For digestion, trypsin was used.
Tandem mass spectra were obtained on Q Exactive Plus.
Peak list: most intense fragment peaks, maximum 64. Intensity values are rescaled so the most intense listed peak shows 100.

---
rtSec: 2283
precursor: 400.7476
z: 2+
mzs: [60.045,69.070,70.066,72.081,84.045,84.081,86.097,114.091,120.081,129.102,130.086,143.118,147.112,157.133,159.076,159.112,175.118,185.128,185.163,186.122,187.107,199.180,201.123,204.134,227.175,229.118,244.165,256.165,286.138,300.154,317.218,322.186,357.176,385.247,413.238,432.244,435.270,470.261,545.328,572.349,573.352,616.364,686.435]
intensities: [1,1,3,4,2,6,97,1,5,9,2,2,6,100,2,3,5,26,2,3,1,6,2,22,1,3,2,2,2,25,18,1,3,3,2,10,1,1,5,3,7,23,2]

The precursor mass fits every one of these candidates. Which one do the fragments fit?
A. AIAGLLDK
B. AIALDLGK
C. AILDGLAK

Candidate B: AIALDLGK. For the b and y ions, the match counts are 5 for A, 8 for B and 5 for C.

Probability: 99%
Labelled peaks:
  84.081 imm. K-17
  86.097 imm. L/I
  129.102 y1-18
  130.086 y1-17
  147.112 y1
  157.133 a2
  185.128 b2
  186.122 y2-18
  187.107 y2-17
  201.123 int. LD-28
  204.134 y2
  229.118 int. LD
  256.165 b3
  286.138 int. DLG
  300.154 int. ALD
  317.218 y3
  413.238 int. IALD
  432.244 y4
  545.328 y5
  616.364 y6